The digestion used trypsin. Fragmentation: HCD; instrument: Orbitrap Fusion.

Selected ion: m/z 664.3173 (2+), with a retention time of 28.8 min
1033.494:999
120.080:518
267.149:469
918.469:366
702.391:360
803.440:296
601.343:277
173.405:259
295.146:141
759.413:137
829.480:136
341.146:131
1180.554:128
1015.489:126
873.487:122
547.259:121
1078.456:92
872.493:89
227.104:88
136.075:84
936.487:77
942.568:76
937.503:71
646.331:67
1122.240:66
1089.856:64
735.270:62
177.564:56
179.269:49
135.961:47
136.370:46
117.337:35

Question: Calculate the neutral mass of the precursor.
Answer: Neutral mass = 2 × (m/z − 1.00728) = 1326.620 Da.

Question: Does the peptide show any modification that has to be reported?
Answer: No reportable modification.

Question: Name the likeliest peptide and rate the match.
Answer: FFDDTTGINAAR, probability 99%

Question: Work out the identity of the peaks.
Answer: {"120.080": "F immonium", "267.149": "a2", "295.146": "b2", "601.343": "y6", "702.391": "y7", "803.440": "y8", "918.469": "y9", "1015.489": "y10-H2O", "1033.494": "y10", "1180.554": "y11"}

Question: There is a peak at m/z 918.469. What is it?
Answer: m/z 918.469 is assigned as y9, that is, the last 9 residues (DTTGINAAR), charge 1+.